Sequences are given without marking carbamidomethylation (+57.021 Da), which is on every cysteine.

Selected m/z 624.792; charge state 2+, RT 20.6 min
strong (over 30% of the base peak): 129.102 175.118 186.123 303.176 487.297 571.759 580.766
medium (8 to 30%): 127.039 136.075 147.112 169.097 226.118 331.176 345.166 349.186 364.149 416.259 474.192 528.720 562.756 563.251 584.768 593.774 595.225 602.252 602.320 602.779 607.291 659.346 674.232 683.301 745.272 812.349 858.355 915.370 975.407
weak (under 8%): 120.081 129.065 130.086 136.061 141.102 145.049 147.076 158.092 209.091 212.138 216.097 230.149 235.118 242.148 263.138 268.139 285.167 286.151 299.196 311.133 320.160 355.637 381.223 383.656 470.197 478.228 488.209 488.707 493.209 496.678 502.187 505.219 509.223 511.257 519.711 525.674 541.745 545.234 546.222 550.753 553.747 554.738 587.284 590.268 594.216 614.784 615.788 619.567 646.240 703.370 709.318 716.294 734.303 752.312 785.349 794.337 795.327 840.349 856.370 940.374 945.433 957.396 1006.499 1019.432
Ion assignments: 175.118 (y(1) +R), 303.176 (y(2) +Q), 416.259 (y(3) +I), 487.297 (y(4) +A), 602.320 (y(5) +D), 703.370 (y(6) +T), 856.370 (y(7) +E[Cation:Al]), 1019.432 (y(8) +Y), 230.149 (b(2) +TK), 158.092 (y(1)-NH3), 285.167 (y(2)-H2O), 286.151 (y(2)-NH3), 212.138 (b(2)-H2O), 615.788 (precursor-H2O++), 136.075 (Imm-Y)
Top hit: TKYETDAIQR, carrying an aluminium ion in place of three protons (+23.958 Da) at an undetermined site (75%); else KTYETDAIQR, carrying an aluminium ion in place of three protons (+23.958 Da) at an undetermined site (15%)
The order of two neighbouring residues is in doubt.

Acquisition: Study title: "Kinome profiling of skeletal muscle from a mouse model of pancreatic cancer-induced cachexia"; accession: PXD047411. Species: Mus musculus. Sample details: strain: C57BL/6J; material: quadriceps muscle; extract: multiplexed kinase inhibitor bead enrichment. Proteins were proteolysed with trypsin. Instrument and fragmentation method: Q Exactive HF, HCD.